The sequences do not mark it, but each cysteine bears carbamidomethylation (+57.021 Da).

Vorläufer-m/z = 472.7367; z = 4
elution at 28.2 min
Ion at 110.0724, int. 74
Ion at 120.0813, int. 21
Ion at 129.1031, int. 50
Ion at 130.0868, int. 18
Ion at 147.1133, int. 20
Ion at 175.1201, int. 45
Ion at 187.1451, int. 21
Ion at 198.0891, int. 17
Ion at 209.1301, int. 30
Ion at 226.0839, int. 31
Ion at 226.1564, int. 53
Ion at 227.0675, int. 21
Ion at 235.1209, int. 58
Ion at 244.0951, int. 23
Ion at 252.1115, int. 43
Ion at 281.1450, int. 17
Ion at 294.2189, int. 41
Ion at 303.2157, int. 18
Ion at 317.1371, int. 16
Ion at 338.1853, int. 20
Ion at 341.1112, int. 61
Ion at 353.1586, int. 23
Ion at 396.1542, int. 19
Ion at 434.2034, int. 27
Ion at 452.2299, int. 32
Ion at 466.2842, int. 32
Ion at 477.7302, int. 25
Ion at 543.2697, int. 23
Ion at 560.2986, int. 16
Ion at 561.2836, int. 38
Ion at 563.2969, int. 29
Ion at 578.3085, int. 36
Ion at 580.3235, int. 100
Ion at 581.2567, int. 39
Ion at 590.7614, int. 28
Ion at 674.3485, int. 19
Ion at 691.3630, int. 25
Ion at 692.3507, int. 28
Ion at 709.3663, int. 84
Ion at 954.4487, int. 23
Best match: KPHNTIQDNMENYRK
Estimated confidence: 99%
Theoretical neutral mass: 1886.9057 Da | Precursor error: +6.3 ppm | Neutral mass: 1886.918 Da
Fragment matches:
Ion at 110.0724, int. 74 [imm H]
Ion at 120.0813, int. 21 [?]
Ion at 129.1031, int. 50 [y1-H2O]
Ion at 130.0868, int. 18 [y1-NH3]
Ion at 147.1133, int. 20 [y1]
Ion at 175.1201, int. 45 [?]
Ion at 187.1451, int. 21 [?]
Ion at 198.0891, int. 17 [?]
Ion at 209.1301, int. 30 [b2-NH3]
Ion at 226.0839, int. 31 [?]
Ion at 226.1564, int. 53 [b2]
Ion at 227.0675, int. 21 [?]
Ion at 235.1209, int. 58 [PH internal]
Ion at 244.0951, int. 23 [QD internal]
Ion at 252.1115, int. 43 [HN internal]
Ion at 281.1450, int. 17 [b5-NH3++]
Ion at 294.2189, int. 41 [?]
Ion at 303.2157, int. 18 [y2]
Ion at 317.1371, int. 16 [?]
Ion at 338.1853, int. 20 [?]
Ion at 341.1112, int. 61 [?]
Ion at 353.1586, int. 23 [HNT internal]
Ion at 396.1542, int. 19 [?]
Ion at 434.2034, int. 27 [?]
Ion at 452.2299, int. 32 [?]
Ion at 466.2842, int. 32 [y3]
Ion at 477.7302, int. 25 [y7++]
Ion at 543.2697, int. 23 [?]
Ion at 560.2986, int. 16 [b5-H2O]
Ion at 561.2836, int. 38 [b5-NH3]
Ion at 563.2969, int. 29 [y4-NH3]
Ion at 578.3085, int. 36 [b5]
Ion at 580.3235, int. 100 [y4]
Ion at 581.2567, int. 39 [?]
Ion at 590.7614, int. 28 [y9-NH3++]
Ion at 674.3485, int. 19 [?]
Ion at 691.3630, int. 25 [y5-H2O]
Ion at 692.3507, int. 28 [?]
Ion at 709.3663, int. 84 [y5]
Ion at 954.4487, int. 23 [y7]

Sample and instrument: The biological source of the sample is Homo sapiens. The peptides come from proteins digested with trypsin. Fragmentation | HCD.